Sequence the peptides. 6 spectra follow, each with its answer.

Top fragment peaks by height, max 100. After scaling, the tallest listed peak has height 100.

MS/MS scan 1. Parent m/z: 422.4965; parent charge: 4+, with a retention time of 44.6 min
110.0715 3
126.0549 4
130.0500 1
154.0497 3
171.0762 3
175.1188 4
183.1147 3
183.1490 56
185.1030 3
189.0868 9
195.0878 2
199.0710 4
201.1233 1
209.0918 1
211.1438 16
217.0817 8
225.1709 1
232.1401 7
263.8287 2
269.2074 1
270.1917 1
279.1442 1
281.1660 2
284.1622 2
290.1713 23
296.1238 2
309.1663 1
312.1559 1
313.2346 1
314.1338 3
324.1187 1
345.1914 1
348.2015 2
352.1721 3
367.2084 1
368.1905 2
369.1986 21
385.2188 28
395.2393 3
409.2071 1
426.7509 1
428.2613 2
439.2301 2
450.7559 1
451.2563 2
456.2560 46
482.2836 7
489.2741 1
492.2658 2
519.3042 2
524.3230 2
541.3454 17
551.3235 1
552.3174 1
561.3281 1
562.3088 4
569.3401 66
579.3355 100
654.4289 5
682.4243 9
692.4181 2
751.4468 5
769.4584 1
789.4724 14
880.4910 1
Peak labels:
y1: 175.1188
y2: 232.1401
y3: 369.1986
y3²⁺: 185.1030
y4: 482.2836
y5: 579.3355
y5²⁺: 290.1713
y6: 692.4181
y7: 789.4724
y7²⁺: 395.2393
y7³⁺: 263.8287
b2: 270.1917
b3: 385.2188
b4: 456.2560
b5: 569.3401
b6: 682.4243
b7: 769.4584
y3-NH3: 352.1721
y5-NH3: 562.3088
y8-H2O²⁺: 450.7559
b3-H2O: 367.2084
b3-NH3: 368.1905
b4-NH3: 439.2301
b5-H2O: 551.3235
b5-NH3: 552.3174
b7-H2O: 751.4468
b8-H2O: 880.4910
b9-H2O²⁺: 489.2741
a4: 428.2613
a5: 541.3454
a6: 654.4289
PI-CO internal: 183.1490
SE-CO internal: 189.0868
HG internal: 195.0878
SE-H2O internal: 199.0710
LS internal: 201.1233
PI internal: 211.1438
SE internal: 217.0817
SEP-H2O internal: 296.1238
SEP internal: 314.1338
PIH internal: 348.2015
H immonium: 110.0715
Candidates, best first:
1. RLDALLSEPIPIHGR (confidence 99%)
Modified residues: none; Chemical formula: C75H127N23O21; Intensity explained: 93%; Cleavages seen: 13 of 14; Order not shown by the fragments: R1-L2

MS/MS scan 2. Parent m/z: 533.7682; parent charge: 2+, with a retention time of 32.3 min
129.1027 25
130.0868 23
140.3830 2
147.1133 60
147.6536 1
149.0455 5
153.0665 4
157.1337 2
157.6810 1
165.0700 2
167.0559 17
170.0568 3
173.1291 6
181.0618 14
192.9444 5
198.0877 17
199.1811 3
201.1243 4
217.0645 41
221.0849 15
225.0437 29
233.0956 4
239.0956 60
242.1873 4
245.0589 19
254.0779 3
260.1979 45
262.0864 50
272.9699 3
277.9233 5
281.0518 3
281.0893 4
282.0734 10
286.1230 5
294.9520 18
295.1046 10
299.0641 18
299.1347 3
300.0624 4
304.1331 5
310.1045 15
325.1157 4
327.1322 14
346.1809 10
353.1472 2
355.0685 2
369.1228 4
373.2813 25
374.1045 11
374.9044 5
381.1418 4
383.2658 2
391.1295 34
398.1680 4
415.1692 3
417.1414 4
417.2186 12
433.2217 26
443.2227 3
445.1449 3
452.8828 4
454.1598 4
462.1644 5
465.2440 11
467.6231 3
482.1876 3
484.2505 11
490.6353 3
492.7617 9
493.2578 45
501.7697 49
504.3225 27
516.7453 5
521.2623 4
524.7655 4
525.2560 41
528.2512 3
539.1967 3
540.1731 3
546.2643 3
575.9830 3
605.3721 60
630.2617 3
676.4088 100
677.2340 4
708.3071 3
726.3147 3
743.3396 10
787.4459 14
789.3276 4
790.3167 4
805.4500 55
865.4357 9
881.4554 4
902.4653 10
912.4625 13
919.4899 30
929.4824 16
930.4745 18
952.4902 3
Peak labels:
y1: 147.1133
y2: 260.1979
y3: 373.2813
y4: 504.3225
y5: 605.3721
y6: 676.4088
y7: 805.4500
y8: 919.4899
b2: 262.0864
b3: 391.1295
b4: 462.1644
y1-H2O: 129.1027
y1-NH3: 130.0868
y2-H2O: 242.1873
y7-H2O: 787.4459
y8-NH3: 902.4653
b2-CH4SO: 198.0877
b2-NH3: 245.0589
b3-CH4SO: 327.1322
b3-NH3: 374.1045
b4-CH4SO: 398.1680
b4-NH3: 445.1449
b6-CH4SO: 630.2617
b6-NH3: 677.2340
b7-CH4SO: 743.3396
b7-H2O: 789.3276
b7-NH3: 790.3167
precursor-CH4SO²⁺: 501.7697
precursor-H2O²⁺: 524.7655
precursor-NH3²⁺: 525.2560
TM internal: 233.0956
ATM-H2O internal: 286.1230
ATM internal: 304.1331
TML internal: 346.1809
ATML internal: 417.2186
Candidates, best first:
1. M(+15.99)NEATMLLK (confidence 99%)
Modified residues: oxidation on M1; Chemical formula: C44H79N11O15S2; Intensity explained: 59%; Cleavages seen: 8 of 8; Order not shown by the fragments: none

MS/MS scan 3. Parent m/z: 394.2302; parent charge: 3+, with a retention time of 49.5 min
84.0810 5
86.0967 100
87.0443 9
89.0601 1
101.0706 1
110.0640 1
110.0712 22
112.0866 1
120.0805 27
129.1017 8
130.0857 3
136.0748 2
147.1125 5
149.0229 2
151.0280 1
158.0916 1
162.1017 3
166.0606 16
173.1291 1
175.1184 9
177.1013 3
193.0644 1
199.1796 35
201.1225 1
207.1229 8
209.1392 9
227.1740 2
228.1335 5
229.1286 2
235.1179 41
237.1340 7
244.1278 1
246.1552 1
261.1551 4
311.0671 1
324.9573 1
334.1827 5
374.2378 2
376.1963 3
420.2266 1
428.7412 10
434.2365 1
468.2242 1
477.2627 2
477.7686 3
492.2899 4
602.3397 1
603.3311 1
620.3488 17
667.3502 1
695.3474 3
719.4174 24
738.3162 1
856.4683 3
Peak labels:
y1: 175.1184
y2: 246.1552
y4: 492.2899
y5: 620.3488
y6: 719.4174
y7: 856.4683
y7²⁺: 428.7412
y8²⁺: 477.2627
b2: 227.1740
y1-NH3: 158.0916
y2-NH3: 229.1286
y3-NH3: 376.1963
y7-NH3²⁺: 420.2266
a2: 199.1796
PH-CO internal: 207.1229
HV-CO internal: 209.1392
VQ internal: 228.1335
PH internal: 235.1179
HV internal: 237.1340
L/I immonium: 86.0967
Q immonium: 101.0706
H immonium: 110.0712
R-NH3 immonium: 112.0866
F immonium: 120.0805
y8²⁺ M+1: 477.7686
Candidates, best first:
1. LIPHVQVFAR with an M+1 precursor (confidence 85%)
Modified residues: none; Chemical formula: C56H90N16O12; Intensity explained: 79%; Cleavages seen: 7 of 9; Order not shown by the fragments: V7-F8

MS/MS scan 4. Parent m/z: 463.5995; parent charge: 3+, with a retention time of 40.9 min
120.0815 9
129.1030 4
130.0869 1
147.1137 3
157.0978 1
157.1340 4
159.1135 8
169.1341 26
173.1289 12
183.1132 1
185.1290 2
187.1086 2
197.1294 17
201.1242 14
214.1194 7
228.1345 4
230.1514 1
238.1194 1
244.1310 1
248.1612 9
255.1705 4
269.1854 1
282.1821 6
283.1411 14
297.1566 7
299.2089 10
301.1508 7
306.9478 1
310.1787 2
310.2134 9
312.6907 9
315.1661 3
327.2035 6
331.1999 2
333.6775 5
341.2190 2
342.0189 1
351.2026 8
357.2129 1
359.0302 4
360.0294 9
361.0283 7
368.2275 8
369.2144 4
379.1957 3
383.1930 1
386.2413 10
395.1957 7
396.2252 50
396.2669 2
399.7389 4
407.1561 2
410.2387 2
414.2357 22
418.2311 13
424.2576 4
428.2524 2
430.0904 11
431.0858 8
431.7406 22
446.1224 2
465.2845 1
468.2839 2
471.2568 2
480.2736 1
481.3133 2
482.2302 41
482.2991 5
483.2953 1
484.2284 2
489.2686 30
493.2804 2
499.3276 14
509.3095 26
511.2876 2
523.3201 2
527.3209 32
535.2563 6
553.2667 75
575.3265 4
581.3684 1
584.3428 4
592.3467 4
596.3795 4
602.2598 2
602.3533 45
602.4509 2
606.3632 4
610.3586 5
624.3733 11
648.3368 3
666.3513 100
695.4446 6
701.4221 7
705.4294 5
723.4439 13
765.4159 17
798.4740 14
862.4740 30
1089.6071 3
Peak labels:
y1: 147.1137
y2: 248.1612
y3: 395.1957
y4: 482.2302
y5: 553.2667
y6: 666.3513
y6²⁺: 333.6775
y7: 765.4159
y8: 862.4740
y8²⁺: 431.7406
y11: 1089.6071
b2: 201.1242
b4: 357.2129
b5: 414.2357
b6: 527.3209
b7: 624.3733
b8: 723.4439
y1-H2O: 129.1030
y1-NH3: 130.0869
y2-H2O: 230.1514
y3-CH4SO: 331.1999
y4-CH4SO: 418.2311
y5-CH4SO: 489.2686
y5-H2O: 535.2563
y6-CH4SO: 602.3533
y6-H2O: 648.3368
y7-CH4SO: 701.4221
y8-CH4SO: 798.4740
y8-CH4SO²⁺: 399.7389
b2-H2O: 183.1132
b3-H2O: 282.1821
b5-H2O: 396.2252
b6-H2O: 509.3095
b7-H2O: 606.3632
b8-H2O: 705.4294
a2: 173.1289
a5: 386.2413
a6: 499.3276
a7: 596.3795
a8: 695.4446
VG internal: 157.0978
LA-CO internal: 157.1340
SV-CO internal: 159.1135
PV-CO internal: 169.1341
LA internal: 185.1290
SV internal: 187.1086
PV internal: 197.1294
VGG internal: 214.1194
GGL internal: 228.1345
SVG internal: 244.1310
SVGG internal: 301.1508
LPV internal: 310.2134
VGGL internal: 327.2035
PVLAS internal: 468.2839
Candidates, best first:
1. ISVGGLPVLASM(+15.99)TK (confidence 99%)
Modified residues: oxidation on M12; Chemical formula: C61H109N15O19S; Intensity explained: 81%; Cleavages seen: 12 of 13; Order not shown by the fragments: I1-S2

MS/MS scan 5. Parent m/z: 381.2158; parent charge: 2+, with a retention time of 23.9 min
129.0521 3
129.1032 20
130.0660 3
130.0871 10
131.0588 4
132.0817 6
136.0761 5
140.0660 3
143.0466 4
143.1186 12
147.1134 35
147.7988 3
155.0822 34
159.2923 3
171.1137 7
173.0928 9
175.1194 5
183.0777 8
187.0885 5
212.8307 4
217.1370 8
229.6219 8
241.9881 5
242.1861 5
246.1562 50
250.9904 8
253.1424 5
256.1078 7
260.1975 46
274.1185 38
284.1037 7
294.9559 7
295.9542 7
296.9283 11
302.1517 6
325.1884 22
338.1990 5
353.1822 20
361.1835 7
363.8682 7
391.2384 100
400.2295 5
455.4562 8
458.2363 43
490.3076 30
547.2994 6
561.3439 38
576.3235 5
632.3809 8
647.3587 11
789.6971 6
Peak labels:
y1: 147.1134
y2: 260.1975
y3: 391.2384
y4: 490.3076
y5: 561.3439
y6: 632.3809
y1-H2O: 129.1032
y1-NH3: 130.0871
y2-H2O: 242.1861
b2-H2O: 183.0777
b4-H2O: 353.1822
a2: 173.0928
AV-CO internal: 143.1186
AV internal: 171.1137
AVM internal: 302.1517
Candidates, best first:
1. EAAVMLK (confidence 99%)
Modified residues: none; Chemical formula: C33H60N8O10S; Intensity explained: 49%; Cleavages seen: 6 of 6; Order not shown by the fragments: none

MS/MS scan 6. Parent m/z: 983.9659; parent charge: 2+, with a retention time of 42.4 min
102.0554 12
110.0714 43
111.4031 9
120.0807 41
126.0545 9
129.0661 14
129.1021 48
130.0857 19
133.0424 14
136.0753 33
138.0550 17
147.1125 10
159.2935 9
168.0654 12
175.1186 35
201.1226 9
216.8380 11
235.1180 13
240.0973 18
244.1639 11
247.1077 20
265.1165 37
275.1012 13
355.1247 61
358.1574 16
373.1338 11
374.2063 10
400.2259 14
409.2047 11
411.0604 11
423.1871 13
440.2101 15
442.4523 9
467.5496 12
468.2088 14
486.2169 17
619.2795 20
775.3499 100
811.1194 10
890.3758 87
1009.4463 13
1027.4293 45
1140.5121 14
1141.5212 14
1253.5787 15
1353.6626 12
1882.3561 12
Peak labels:
y1: 175.1186
y4: 400.2259
y8: 775.3499
y9: 890.3758
y10: 1027.4293
y11: 1140.5121
b3: 373.1338
b4: 486.2169
b2-H2O: 240.0973
b3-H2O: 355.1247
b4-H2O: 468.2088
a1: 102.0554
GA internal: 129.0661
DLE internal: 358.1574
H immonium: 110.0714
C(cam) immonium: 133.0424
y11 M+1: 1141.5212
Candidates, best first:
1. EQDLEVILHN(+0.98)GAC(+57.02)SPGAR (confidence 90%)
Modified residues: deamidation on N10 and carbamidomethylation on C13; Chemical formula: C81H131N25O30S; Intensity explained: 52%; Cleavages seen: 8 of 17; Order not shown by the fragments: E1-D3, E5-I7, G11-S14, P15-A17

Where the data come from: The biological source of the sample is Homo sapiens. Protein cleavage by trypsin. MS2 fragmentation method: HCD.